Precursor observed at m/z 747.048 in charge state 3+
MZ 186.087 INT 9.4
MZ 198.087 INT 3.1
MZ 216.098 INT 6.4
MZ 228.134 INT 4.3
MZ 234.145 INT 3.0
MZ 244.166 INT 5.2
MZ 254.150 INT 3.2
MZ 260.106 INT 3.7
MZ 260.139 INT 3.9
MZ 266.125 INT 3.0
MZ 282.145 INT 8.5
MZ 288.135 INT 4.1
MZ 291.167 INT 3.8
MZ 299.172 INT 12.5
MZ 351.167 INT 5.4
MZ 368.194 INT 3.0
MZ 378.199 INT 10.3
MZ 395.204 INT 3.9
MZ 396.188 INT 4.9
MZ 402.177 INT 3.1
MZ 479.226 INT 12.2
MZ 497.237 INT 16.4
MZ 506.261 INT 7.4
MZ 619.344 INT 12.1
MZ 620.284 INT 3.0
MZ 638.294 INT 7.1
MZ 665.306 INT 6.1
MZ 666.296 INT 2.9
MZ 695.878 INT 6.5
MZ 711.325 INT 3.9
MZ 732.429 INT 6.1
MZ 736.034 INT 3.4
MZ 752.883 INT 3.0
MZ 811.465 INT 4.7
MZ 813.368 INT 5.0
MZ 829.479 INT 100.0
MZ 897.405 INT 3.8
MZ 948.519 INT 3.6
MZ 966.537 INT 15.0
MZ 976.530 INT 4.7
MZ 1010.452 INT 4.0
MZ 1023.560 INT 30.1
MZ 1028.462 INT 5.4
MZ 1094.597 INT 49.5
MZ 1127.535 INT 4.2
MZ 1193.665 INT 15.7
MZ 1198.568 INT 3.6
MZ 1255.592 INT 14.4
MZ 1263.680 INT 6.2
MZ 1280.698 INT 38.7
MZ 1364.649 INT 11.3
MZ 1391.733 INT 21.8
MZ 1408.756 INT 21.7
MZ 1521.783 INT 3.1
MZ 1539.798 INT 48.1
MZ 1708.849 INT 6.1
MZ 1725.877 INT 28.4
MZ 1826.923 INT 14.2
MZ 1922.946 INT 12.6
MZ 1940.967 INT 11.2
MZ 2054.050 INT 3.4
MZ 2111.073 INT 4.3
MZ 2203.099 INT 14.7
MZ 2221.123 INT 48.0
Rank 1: QGLNTWMQSVAGHPLLQSGSK (99%)
Modified residues: none
Molecular formula: C97H155N29O30S
Calculated mass: 2238.1215 Da
Explained intensity: 81%
Bond coverage: 19 of 20
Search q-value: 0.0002
From protein: Sorting nexin-3 (SNX3, Q08826)
Location: 129-149
Organism: Saccharomyces cerevisiae
Precursor neutral mass: 2238.122 Da
Order not fixed by the main ion series: S20-K21
Peak identities:
MZ 186.087 INT 9.4 = b2
MZ 198.087 INT 3.1 = internal-NT-H2O
MZ 216.098 INT 6.4 = internal-NT
MZ 228.134 INT 4.3 = internal-LN
MZ 234.145 INT 3.0 = y2
MZ 244.166 INT 5.2 = ?
MZ 254.150 INT 3.2 = ?
MZ 260.106 INT 3.7 = internal-MQ
MZ 260.139 INT 3.9 = internal-TW-CO
MZ 266.125 INT 3.0 = internal-AGH
MZ 282.145 INT 8.5 = b3-NH3
MZ 288.135 INT 4.1 = internal-TW
MZ 291.167 INT 3.8 = y3
MZ 299.172 INT 12.5 = b3
MZ 351.167 INT 5.4 = ?
MZ 368.194 INT 3.0 = ?
MZ 378.199 INT 10.3 = y4
MZ 395.204 INT 3.9 = b4-H2O
MZ 396.188 INT 4.9 = b4-NH3
MZ 402.177 INT 3.1 = internal-NTW
MZ 479.226 INT 12.2 = ?
MZ 497.237 INT 16.4 = b5-NH3
MZ 506.261 INT 7.4 = y5
MZ 619.344 INT 12.1 = y6
MZ 620.284 INT 3.0 = ?
MZ 638.294 INT 7.1 = ?
MZ 665.306 INT 6.1 = ?
MZ 666.296 INT 2.9 = ?
MZ 695.878 INT 6.5 = y14-H2O^2
MZ 711.325 INT 3.9 = ?
MZ 732.429 INT 6.1 = y7
MZ 736.034 INT 3.4 = ?
MZ 752.883 INT 3.0 = ?
MZ 811.465 INT 4.7 = y8-H2O
MZ 813.368 INT 5.0 = b7-H2O
MZ 829.479 INT 100.0 = y8
MZ 897.405 INT 3.8 = ?
MZ 948.519 INT 3.6 = y9-H2O
MZ 966.537 INT 15.0 = y9
MZ 976.530 INT 4.7 = ?
MZ 1010.452 INT 4.0 = ?
MZ 1023.560 INT 30.1 = y10
MZ 1028.462 INT 5.4 = b9-H2O
MZ 1094.597 INT 49.5 = y11
MZ 1127.535 INT 4.2 = b10-H2O
MZ 1193.665 INT 15.7 = y12
MZ 1198.568 INT 3.6 = b11-H2O
MZ 1255.592 INT 14.4 = b12-H2O
MZ 1263.680 INT 6.2 = y13-NH3
MZ 1280.698 INT 38.7 = y13
MZ 1364.649 INT 11.3 = ?
MZ 1391.733 INT 21.8 = y14-NH3
MZ 1408.756 INT 21.7 = y14
MZ 1521.783 INT 3.1 = y15-H2O
MZ 1539.798 INT 48.1 = y15
MZ 1708.849 INT 6.1 = y16-NH3
MZ 1725.877 INT 28.4 = y16
MZ 1826.923 INT 14.2 = y17
MZ 1922.946 INT 12.6 = y18-H2O
MZ 1940.967 INT 11.2 = y18
MZ 2054.050 INT 3.4 = y19
MZ 2111.073 INT 4.3 = y20
MZ 2203.099 INT 14.7 = ?
MZ 2221.123 INT 48.0 = ?

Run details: The sample was prepared from Saccharomyces cerevisiae. Sample details: material: affinity pull-down eluate. Digestion of the proteins employed trypsin. Tandem mass spectra were obtained on Orbitrap Fusion Lumos. Fragment peaks have been charge-reduced to 1+ wherever their charge could be determined.